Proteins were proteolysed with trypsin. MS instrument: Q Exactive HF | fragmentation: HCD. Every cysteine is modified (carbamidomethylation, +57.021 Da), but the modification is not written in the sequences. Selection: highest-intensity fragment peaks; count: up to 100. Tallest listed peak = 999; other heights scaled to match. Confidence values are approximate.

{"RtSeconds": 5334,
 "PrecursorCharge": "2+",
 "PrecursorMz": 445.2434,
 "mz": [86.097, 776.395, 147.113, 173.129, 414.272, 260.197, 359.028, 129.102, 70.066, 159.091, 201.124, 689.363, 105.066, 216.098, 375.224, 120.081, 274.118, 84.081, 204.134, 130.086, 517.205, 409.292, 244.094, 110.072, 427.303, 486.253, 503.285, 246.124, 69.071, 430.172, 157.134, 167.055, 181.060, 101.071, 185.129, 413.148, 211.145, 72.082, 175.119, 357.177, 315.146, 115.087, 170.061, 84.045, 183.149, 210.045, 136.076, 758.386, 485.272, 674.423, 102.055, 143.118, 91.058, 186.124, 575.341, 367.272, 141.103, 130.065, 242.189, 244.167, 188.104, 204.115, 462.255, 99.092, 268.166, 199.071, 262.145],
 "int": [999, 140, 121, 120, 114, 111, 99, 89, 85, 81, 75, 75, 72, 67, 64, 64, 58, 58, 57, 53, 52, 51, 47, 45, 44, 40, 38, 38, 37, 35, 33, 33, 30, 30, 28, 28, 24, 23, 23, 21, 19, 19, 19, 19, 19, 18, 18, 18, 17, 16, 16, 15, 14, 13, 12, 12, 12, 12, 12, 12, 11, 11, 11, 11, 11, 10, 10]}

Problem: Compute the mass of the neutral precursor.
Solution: 888.472 Da. Working: subtract the proton mass 1.00728 from the m/z, then multiply by 2.

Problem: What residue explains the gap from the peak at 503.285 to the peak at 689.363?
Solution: Measured gap 186.078 versus residue mass 186.079: a match to tryptophan (W).

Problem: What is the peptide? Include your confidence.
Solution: ISWQDLK
Certainty: firm
Also possible: n/a

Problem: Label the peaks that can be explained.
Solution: 86.097 immonium L/I; 776.395 y6+; 147.113 y1+; 173.129 a2+; 260.197 y2+; 129.102 y1-H2O+; 159.091 immonium W; 201.124 b2+; 689.363 y5+; 216.098 QD-CO internal; 375.224 y3+; 274.118 SW internal; 84.081 immonium K-NH3; 130.086 y1-NH3+; 517.205 SWQD internal; 244.094 QD internal; 486.253 y4-NH3+; 503.285 y4+; 246.124 SW-CO internal; 430.172 WQD internal; 101.071 immonium Q; 357.177 QDL internal; 315.146 WQ internal; 84.045 immonium Q-NH3; 758.386 y6-H2O+; 485.272 y4-H2O+; 242.189 y2-H2O+